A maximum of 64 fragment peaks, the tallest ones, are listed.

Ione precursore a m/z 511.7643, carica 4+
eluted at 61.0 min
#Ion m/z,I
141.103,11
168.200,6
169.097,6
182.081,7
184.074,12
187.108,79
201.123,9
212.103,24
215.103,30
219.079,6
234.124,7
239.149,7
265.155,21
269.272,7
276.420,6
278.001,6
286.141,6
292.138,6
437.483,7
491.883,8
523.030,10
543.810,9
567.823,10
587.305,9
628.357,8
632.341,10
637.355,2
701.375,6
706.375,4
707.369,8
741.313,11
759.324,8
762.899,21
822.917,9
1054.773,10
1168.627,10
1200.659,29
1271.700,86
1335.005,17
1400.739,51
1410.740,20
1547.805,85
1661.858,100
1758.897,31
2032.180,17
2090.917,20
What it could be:
1) DVAPNFEANTTVGRIRFH [0.90]
Mods: none
Mass error: -0.3 ppm
Explained intensity: 65%
Cleavages seen: 8 of 17
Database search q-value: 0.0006
Protein match: Peroxiredoxin-6 (PRDX6, P30041)
Protein positions: 9-26
Order not shown by the fragments: D1-V2, T10-H18
Fragment annotation: {"543.810": "y_9++", "1200.659": "y_10", "1271.700": "y_11", "1400.739": "y_12", "1547.805": "y_13", "1661.858": "y_14", "1758.897": "y_15", "215.103": "b_2", "286.141": "b_3", "822.917": "y_14-NH3++", "187.108": "a_2", "141.103": "internal AP-CO", "169.097": "internal AP", "201.123": "internal TV", "212.103": "internal PN"}

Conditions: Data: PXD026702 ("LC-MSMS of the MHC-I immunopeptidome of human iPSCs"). In terms of species, the sample is from Homo sapiens. The peptides were analyzed without enzymatic digestion. Measured on Q Exactive HF.